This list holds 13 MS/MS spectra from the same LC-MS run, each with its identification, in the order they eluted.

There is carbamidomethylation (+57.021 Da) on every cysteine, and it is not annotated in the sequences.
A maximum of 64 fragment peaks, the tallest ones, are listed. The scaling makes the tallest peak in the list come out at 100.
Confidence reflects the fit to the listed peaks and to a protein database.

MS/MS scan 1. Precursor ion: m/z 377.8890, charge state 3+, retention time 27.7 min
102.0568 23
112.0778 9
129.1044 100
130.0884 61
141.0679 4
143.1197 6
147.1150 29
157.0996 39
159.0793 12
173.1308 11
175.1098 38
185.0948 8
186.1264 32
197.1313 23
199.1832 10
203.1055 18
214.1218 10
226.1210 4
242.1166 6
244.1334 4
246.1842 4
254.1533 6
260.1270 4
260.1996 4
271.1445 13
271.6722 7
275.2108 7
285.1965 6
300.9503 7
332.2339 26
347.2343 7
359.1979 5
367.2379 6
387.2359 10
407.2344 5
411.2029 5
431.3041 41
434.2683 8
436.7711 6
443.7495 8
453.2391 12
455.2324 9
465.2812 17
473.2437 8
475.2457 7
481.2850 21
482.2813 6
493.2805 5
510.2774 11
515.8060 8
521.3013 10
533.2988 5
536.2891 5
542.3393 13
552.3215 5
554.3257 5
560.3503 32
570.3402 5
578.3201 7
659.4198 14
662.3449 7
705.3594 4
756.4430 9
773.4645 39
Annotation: imm E at 102.0568 | y1-H2O at 129.1044 | y1-NH3 at 130.0884 | internal TG-H2O at 141.0679 | y1 at 147.1150 | internal GV at 157.0996 | internal TG at 159.0793 | a2 at 175.1098 | b2-H2O at 185.0948 | internal GK at 186.1264 | b2 at 203.1055 | internal VN at 214.1218 | b3-H2O at 242.1166 | b3 at 260.1270 | internal GVN at 271.1445 | y5-H2O(2+) at 271.6722 | y2 at 275.2108 | internal VGK at 285.1965 | y3 at 332.2339 | b4 at 359.1979 | y7(2+) at 387.2359 | y4 at 431.3041 | y8(2+) at 436.7711 | b5-H2O at 455.2324 | y9(2+) at 465.2812 | b5 at 473.2437 | b10(2+) at 493.2805 | y10(2+) at 515.8060 | y5-H2O at 542.3393 | y5 at 560.3503 | y6 at 659.4198 | y7-NH3 at 756.4430 | y7 at 773.4645
Sequence: TTGVNVEVGKK - 0.99
PTMs: none | Calculated mass: 1130.6295 Da | Mass error: +13.8 ppm | Share of listed intensity explained: 74%

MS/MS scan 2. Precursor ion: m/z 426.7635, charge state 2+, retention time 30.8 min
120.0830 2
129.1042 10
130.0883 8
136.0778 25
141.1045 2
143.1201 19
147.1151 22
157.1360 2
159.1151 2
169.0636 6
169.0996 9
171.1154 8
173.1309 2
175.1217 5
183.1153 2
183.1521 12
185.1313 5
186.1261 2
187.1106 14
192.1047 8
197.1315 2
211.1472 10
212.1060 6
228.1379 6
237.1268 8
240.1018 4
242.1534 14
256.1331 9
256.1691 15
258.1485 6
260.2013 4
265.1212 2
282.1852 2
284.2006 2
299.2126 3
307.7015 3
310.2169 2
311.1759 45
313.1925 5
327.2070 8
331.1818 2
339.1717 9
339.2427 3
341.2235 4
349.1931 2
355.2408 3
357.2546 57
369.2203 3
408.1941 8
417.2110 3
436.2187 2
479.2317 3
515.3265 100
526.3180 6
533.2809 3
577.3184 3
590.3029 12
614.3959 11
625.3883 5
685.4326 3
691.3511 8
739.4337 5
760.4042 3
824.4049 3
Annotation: y1 at 175.1217 | b2 at 228.1379 | a3 at 299.2126 | b3 at 327.2070 | y4 at 526.3180 | y5 at 625.3883 | y6 at 739.4337
Sequence: INVTIHR - 0.90
PTMs: none | Calculated mass: 851.4977 Da | Mass error: +17.2 ppm | Share of listed intensity explained: 7%

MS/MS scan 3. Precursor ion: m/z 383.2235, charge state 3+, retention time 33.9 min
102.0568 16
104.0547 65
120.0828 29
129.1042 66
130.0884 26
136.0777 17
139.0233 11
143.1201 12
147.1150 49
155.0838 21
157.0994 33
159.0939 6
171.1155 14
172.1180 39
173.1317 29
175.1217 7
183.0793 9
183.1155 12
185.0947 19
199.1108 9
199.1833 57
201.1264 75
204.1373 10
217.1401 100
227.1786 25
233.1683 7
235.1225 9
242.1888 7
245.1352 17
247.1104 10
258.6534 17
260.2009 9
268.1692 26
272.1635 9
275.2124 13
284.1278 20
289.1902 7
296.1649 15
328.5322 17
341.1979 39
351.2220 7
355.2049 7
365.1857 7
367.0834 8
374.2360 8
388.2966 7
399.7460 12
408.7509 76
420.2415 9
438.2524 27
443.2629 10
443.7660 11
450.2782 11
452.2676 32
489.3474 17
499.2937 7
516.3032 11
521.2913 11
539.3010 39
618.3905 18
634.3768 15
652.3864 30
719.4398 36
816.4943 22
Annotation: imm E at 102.0568 | imm M at 104.0547 | y1-H2O at 129.1042 | y1-NH3 at 130.0884 | y1 at 147.1150 | a2 at 217.1401 | b2 at 245.1352 | y2 at 275.2124 | y6-H2O(2+) at 351.2220 | y3 at 388.2966 | y7-H2O(2+) at 399.7460 | y7(2+) at 408.7509 | y8-H2O(2+) at 443.2629 | y8-H2O(2+) isotope at 443.7660 | y8(2+) at 452.2676 | y4 at 489.3474 | y5 at 618.3905 | y6 at 719.4398 | y7 at 816.4943
Sequence: MLSPTETLKK - 0.99
PTMs: none | Calculated mass: 1146.6318 Da | Mass error: +14.6 ppm | Share of listed intensity explained: 42%

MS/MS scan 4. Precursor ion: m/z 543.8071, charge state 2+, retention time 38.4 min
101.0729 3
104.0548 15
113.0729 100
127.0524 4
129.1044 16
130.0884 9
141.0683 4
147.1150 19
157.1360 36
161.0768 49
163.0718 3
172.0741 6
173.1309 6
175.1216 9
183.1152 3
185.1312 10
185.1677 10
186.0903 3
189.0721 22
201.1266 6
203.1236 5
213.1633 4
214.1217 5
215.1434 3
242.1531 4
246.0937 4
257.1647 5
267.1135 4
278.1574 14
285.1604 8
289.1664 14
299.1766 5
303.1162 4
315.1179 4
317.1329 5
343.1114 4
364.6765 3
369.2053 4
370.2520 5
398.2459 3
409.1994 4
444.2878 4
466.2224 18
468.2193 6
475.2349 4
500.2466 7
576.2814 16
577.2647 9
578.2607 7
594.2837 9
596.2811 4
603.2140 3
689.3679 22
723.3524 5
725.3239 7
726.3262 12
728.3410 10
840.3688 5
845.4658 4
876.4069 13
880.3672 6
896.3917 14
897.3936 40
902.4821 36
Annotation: a2 at 157.1360 | y1 at 175.1216 | b2 at 185.1312 | internal GGV at 214.1217 | b3 at 242.1531 | y2 at 289.1664 | b4 at 299.1766 | a5 at 370.2520 | b5 at 398.2459 | y4 at 475.2349 | y5 at 576.2814 | y6 at 689.3679 | y8 at 845.4658 | y9 at 902.4821
Sequence: AIGGVLTADNR - 0.99
PTMs: none | Calculated mass: 1085.5829 Da | Mass error: +15.4 ppm | Share of listed intensity explained: 25%
Looks chimeric with: GMGNMQGMMK (2+), giving y1 at 147.1150 | b2 at 189.0721 | b3 at 246.0937 | y2 at 278.1574 | y3 at 409.1994 | y4 at 466.2224 | y5 at 594.2837 | y6 at 725.3239 | y8 at 896.3917

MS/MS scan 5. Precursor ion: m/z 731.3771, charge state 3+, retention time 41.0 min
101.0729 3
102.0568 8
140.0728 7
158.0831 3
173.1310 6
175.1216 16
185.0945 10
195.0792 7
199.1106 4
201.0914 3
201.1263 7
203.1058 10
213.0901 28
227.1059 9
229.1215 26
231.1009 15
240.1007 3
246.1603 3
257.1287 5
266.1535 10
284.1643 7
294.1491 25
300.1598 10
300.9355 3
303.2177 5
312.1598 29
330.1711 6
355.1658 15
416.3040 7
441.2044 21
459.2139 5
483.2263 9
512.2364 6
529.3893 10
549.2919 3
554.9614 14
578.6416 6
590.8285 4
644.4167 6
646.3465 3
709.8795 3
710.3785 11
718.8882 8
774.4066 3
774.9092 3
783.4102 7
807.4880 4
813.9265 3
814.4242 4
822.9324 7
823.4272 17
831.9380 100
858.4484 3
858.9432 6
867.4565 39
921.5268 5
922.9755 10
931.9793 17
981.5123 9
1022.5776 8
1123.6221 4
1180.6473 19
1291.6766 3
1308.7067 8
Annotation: imm Q at 101.0729 | a1 at 102.0568 | internal TV-CO at 173.1310 | y1 at 175.1216 | internal PE-CO at 199.1106 | internal EA at 201.0914 | internal TV at 201.1263 | a2 at 203.1058 | b2-H2O at 213.0901 | internal PE at 227.1059 | internal VE at 229.1215 | b2 at 231.1009 | internal QQ at 257.1287 | internal VEA at 300.1598 | y2 at 303.2177 | b3-H2O at 312.1598 | b3 at 330.1711 | internal PEQ at 355.1658 | y3 at 416.3040 | b4-H2O at 441.2044 | b4 at 459.2139 | internal PEQQ at 483.2263 | y4 at 529.3893 | y10(2+) at 590.8285 | y5 at 644.4167 | y11-NH3(2+) at 646.3465 | y12-H2O(2+) at 709.8795 | y12-NH3(2+) at 710.3785 | y12(2+) at 718.8882 | y13-H2O(2+) at 774.4066 | y13-H2O(2+) isotope at 774.9092 | y13(2+) at 783.4102 | y6 at 807.4880 | y14-H2O(2+) at 822.9324 | y14-NH3(2+) at 823.4272 | y14(2+) at 831.9380 | y15-H2O(2+) at 858.4484 | y15-NH3(2+) at 858.9432 | y15(2+) at 867.4565 | y7 at 921.5268 | y16-H2O(2+) at 922.9755 | y16(2+) at 931.9793 | y17(2+) at 981.5123 | y8 at 1022.5776 | y9 at 1123.6221 | y10 at 1180.6473 | y11-NH3 at 1291.6766 | y11 at 1308.7067
Sequence: ETVEAPEQQGTTNYDILKR - 0.99
PTMs: none | Calculated mass: 2191.0757 Da | Mass error: +15.4 ppm | Share of listed intensity explained: 83%

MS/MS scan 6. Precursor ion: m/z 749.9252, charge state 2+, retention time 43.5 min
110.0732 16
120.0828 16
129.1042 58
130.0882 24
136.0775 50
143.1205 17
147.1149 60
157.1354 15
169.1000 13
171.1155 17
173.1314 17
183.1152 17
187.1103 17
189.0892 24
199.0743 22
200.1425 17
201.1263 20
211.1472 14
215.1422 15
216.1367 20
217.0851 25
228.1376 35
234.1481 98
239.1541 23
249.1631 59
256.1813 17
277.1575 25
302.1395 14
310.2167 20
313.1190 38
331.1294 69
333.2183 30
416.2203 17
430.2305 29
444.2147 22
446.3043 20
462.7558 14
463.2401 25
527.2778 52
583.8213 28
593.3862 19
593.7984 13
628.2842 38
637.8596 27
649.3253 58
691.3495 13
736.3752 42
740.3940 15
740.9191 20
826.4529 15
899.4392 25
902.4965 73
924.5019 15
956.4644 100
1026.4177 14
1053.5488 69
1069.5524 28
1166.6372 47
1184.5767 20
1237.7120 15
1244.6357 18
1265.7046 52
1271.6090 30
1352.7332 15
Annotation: y1-H2O at 129.1042 | y1-NH3 at 130.0882 | y1 at 147.1149 | y2-H2O at 216.1367 | y2 at 234.1481 | b2-NH3 at 239.1541 | b2 at 256.1813 | y3 at 333.2183 | y4 at 446.3043 | b9(2+) at 462.7558 | b10(2+) at 527.2778 | b11(2+) at 583.8213 | parent-H2O(2+) at 740.9191 | b9 at 924.5019 | b10 at 1053.5488 | b11 at 1166.6372 | a12 at 1237.7120 | b12 at 1265.7046 | b13 at 1352.7332
Sequence: VRPNGESLAELVSK - 0.90
PTMs: none | Calculated mass: 1497.8151 Da | Mass error: +13.8 ppm | Share of listed intensity explained: 35%
Looks chimeric with: GAVSDLGYSSVNAMK (2+), giving b3 at 228.1376 | y4 at 463.2401 | y7 at 736.3752 | y8 at 899.4392 | y9 at 956.4644 | y10 at 1069.5524 | y11 at 1184.5767 | y12 at 1271.6090

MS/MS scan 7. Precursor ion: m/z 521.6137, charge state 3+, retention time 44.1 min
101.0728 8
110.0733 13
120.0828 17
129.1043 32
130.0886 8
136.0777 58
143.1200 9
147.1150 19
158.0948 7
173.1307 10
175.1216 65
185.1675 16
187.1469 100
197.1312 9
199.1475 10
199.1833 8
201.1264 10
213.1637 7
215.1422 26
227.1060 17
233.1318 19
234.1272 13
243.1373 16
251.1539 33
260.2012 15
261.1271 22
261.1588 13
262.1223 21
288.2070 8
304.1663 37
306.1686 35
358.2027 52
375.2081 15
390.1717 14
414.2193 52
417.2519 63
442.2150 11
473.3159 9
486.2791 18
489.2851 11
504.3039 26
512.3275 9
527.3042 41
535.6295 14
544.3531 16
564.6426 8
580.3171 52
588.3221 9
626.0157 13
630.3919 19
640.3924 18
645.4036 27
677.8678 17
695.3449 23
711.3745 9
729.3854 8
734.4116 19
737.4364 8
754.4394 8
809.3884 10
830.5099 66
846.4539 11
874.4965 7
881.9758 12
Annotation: imm H at 110.0733 | imm Y at 136.0777 | y1-NH3 at 158.0948 | y1 at 175.1216 | b2 at 251.1539 | y2 at 304.1663 | b3 at 414.2193 | y3 at 417.2519 | b4 at 527.3042 | y4 at 580.3171 | b5 at 640.3924 | y5 at 695.3449 | b6 at 754.4394 | y6 at 809.3884
Sequence: LHYLINNDYIER - 0.99
PTMs: none | Calculated mass: 1561.7889 Da | Mass error: +19.4 ppm | Share of listed intensity explained: 35%

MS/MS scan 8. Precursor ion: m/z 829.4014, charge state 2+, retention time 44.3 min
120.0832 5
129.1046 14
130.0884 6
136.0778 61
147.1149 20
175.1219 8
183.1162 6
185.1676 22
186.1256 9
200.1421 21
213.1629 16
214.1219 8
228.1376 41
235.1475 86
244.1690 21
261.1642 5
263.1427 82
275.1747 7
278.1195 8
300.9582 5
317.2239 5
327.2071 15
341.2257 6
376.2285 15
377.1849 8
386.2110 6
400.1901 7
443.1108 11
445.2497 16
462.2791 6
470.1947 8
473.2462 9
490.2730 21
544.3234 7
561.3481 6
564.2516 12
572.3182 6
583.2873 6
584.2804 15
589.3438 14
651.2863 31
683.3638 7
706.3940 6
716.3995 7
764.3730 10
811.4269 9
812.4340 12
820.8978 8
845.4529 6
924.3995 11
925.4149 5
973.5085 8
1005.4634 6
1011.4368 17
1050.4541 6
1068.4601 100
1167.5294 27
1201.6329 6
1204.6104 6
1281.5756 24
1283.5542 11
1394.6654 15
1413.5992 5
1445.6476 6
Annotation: y1-H2O at 129.1046 | y1-NH3 at 130.0884 | imm Y at 136.0778 | y1 at 147.1149 | internal VL-CO at 185.1676 | internal NV-CO at 186.1256 | internal LN-CO at 200.1421 | internal VL at 213.1629 | internal NV at 214.1219 | internal LN at 228.1376 | a2 at 235.1475 | b2 at 263.1427 | y2 at 275.1747 | internal VLN at 327.2071 | b3 at 376.2285 | y3-H2O at 386.2110 | a4 at 462.2791 | b4-NH3 at 473.2462 | b4 at 490.2730 | a5 at 561.3481 | y4 at 564.2516 | b5-NH3 at 572.3182 | b5 at 589.3438 | y5 at 651.2863 | y6 at 764.3730 | y7 at 924.3995 | y8 at 1011.4368 | y9-H2O at 1050.4541 | y9 at 1068.4601 | y10 at 1167.5294 | y11 at 1281.5756 | y12 at 1394.6654
Sequence: YVLNVGSCISCEQK with an M+1 precursor - 0.90
PTMs: only the fixed ones | Calculated mass: 1655.7647 Da | Share of listed intensity explained: 74%

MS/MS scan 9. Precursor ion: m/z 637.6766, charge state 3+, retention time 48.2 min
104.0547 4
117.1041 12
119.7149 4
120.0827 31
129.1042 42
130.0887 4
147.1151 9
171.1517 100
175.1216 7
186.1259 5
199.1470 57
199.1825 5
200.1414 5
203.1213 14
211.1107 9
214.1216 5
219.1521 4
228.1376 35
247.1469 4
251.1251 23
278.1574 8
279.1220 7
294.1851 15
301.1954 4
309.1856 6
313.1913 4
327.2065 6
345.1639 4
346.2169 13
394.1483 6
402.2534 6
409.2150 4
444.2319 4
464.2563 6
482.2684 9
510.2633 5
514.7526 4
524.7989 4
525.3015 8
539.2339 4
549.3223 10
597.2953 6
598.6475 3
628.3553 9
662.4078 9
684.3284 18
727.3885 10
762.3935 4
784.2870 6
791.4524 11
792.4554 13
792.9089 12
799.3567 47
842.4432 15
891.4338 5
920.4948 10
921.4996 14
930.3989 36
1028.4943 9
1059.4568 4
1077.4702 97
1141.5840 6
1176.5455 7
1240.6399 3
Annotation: imm M at 104.0547 | y1-H2O at 129.1042 | y1-NH3 at 130.0887 | y1 at 147.1151 | a2 at 200.1414 | b2-NH3 at 211.1107 | b2 at 228.1376 | y2 at 278.1574 | b3 at 327.2065 | y9(2+) at 514.7526 | y14(2+) at 727.3885 | y7 at 762.3935 | y15(2+) at 792.9089 | y16(2+) at 842.4432 | y8 at 891.4338 | y9 at 1028.4943 | y10 at 1141.5840
Sequence: VQVMGGVVLHEGNIAEMK - 0.99
PTMs: none | Calculated mass: 1909.9754 Da | Mass error: +17.0 ppm | Share of listed intensity explained: 21%
Looks chimeric with: VVFMDSSTDFK (2+), giving b2 at 199.1470 | y2 at 294.1851 | b3 at 346.2169 | y3 at 409.2150 | y4 at 510.2633 | y5 at 597.2953 | y6 at 684.3284 | y7 at 799.3567 | y8 at 930.3989 | y9 at 1077.4702 | y10 at 1176.5455

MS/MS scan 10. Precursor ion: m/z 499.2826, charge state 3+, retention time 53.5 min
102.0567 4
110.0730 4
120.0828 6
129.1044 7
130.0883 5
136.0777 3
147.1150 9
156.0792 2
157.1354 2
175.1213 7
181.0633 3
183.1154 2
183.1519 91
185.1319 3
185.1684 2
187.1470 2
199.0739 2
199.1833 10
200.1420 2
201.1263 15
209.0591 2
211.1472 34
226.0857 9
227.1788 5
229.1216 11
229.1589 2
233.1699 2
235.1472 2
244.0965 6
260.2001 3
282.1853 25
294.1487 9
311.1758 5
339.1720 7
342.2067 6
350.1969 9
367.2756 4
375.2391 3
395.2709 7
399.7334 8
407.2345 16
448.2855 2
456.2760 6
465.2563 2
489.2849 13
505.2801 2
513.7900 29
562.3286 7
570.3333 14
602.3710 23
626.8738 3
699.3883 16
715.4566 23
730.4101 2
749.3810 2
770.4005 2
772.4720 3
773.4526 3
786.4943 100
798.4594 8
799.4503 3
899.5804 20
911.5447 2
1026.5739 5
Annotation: a1 at 102.0567 | imm H at 110.0730 | y1-H2O at 129.1044 | y1-NH3 at 130.0883 | y1 at 147.1150 | b2-H2O at 226.0857 | b2 at 244.0965 | y2 at 260.2001 | b3-H2O at 339.1720 | internal LID at 342.2067 | y6(2+) at 350.1969 | y7(2+) at 399.7334 | y4 at 448.2855 | y8(2+) at 456.2760 | internal DLVH at 465.2563 | y9-NH3(2+) at 505.2801 | y9(2+) at 513.7900 | y5 at 562.3286 | y10(2+) at 570.3333 | y11(2+) at 626.8738 | y6 at 699.3883 | y7 at 798.4594 | y8 at 911.5447 | y9 at 1026.5739
Sequence: ENLIDLVHNSTLK - 0.99
PTMs: none | Calculated mass: 1494.8042 Da | Mass error: +14.5 ppm | Share of listed intensity explained: 27%

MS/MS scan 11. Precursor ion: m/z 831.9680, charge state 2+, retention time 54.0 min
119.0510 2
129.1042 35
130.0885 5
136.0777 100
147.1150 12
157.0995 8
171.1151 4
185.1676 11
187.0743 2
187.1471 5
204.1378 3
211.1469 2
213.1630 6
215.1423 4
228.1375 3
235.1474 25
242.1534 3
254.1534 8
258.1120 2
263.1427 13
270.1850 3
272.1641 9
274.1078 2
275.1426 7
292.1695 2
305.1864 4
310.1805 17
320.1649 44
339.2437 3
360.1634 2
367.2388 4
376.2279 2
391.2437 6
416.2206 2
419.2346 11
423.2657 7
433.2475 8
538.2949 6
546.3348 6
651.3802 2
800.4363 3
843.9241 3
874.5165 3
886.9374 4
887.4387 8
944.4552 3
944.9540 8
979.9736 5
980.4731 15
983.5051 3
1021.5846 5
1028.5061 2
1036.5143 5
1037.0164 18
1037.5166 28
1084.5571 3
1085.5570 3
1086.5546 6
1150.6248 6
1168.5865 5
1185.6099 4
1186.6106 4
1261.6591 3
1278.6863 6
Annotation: y1-H2O at 129.1042 | y1-NH3 at 130.0885 | y1 at 147.1150 | b2 at 171.1151 | y2 at 204.1378 | b3-H2O at 254.1534 | b3 at 272.1641 | y3 at 305.1864 | b4-H2O at 367.2388 | y4-NH3 at 416.2206 | y4 at 433.2475 | y5 at 546.3348 | y8 at 874.5165 | y9 at 1021.5846 | y10 at 1150.6248 | y11-NH3 at 1261.6591 | y11 at 1278.6863
Sequence: VATIQEFNTIIQTGK - 0.99
PTMs: none | Calculated mass: 1661.8988 Da | Mass error: +13.6 ppm | Share of listed intensity explained: 22%
Looks chimeric with: GVYVLADSGEGEKTTAEMIDLYK (3+), giving b2 at 157.0995 | y2 at 310.1805 | b3 at 320.1649 | b4 at 419.2346 | y3 at 423.2657 | y4 at 538.2949 | y5 at 651.3802

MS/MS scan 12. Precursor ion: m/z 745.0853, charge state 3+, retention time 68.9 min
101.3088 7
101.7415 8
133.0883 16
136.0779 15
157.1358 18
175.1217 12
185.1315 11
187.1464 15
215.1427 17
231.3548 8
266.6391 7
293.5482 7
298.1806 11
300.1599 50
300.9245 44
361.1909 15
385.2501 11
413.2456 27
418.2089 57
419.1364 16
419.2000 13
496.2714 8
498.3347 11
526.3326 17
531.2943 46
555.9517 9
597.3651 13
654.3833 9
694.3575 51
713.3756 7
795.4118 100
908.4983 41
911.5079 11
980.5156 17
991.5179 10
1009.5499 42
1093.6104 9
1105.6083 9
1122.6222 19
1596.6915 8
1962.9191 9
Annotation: imm Y at 136.0779 | a2 at 157.1358 | y1 at 175.1217 | b2 at 185.1315 | internal LT-CO at 187.1464 | internal LT at 215.1427 | b3 at 300.1599 | y3 at 361.1909 | a4 at 385.2501 | b4 at 413.2456 | y4 at 418.2089 | y9-H2O(2+) at 496.2714 | a5 at 498.3347 | b5 at 526.3326 | y5 at 531.2943 | b6 at 597.3651 | y6 at 694.3575 | y7 at 795.4118 | y8 at 908.4983 | b9 at 911.5079 | b10-H2O at 980.5156 | y9 at 1009.5499 | b11-H2O at 1093.6104 | y10-NH3 at 1105.6083 | y10 at 1122.6222
Sequence: LADLLAENASLLTLTYLGGER - 0.99
PTMs: none | Calculated mass: 2232.2002 Da | Mass error: +15.2 ppm | Share of listed intensity explained: 77%

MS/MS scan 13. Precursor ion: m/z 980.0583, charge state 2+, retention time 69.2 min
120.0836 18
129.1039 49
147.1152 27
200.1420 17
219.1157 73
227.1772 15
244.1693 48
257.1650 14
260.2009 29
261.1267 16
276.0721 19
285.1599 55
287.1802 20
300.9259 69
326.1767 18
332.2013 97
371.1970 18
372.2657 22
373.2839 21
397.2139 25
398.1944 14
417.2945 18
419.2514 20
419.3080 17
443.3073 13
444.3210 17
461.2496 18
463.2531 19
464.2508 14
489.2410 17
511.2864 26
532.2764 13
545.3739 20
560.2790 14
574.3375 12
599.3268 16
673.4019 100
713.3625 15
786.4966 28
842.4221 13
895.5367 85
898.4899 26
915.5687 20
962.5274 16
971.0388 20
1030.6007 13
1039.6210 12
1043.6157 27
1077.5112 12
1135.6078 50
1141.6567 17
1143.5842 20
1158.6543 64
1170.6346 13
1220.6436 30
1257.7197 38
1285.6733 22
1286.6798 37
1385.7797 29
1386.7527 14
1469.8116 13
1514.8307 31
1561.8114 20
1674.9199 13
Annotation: imm F at 120.0836 | y1-H2O at 129.1039 | y1 at 147.1152 | b2 at 219.1157 | y2 at 260.2009 | b3 at 332.2013 | internal IEQ at 371.1970 | y3 at 373.2839 | y4 at 444.3210 | y5 at 545.3739 | b5 at 574.3375 | b8-H2O at 898.4899 | y8 at 915.5687 | parent-H2O(2+) at 971.0388 | y9 at 1043.6157 | y10 at 1158.6543 | y11 at 1257.7197 | b11 at 1286.6798 | y12 at 1385.7797 | y13 at 1514.8307
Sequence: FAIIEQVDQEIQTAILK - 0.99
PTMs: none | Calculated mass: 1958.0724 Da | Mass error: +15.1 ppm | Share of listed intensity explained: 39%

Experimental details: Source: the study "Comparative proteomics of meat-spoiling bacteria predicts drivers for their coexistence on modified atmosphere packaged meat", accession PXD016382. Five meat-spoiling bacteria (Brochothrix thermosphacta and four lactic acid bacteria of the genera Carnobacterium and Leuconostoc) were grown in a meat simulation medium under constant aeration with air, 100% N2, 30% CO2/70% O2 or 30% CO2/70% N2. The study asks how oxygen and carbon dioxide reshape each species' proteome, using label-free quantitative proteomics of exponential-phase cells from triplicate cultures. Recorded for this sample: material: bacterial cells; medium: meat simulation medium; time: exponential growth phase. The digest was prepared with trypsin. These are HCD spectra acquired on Q Exactive HF-X.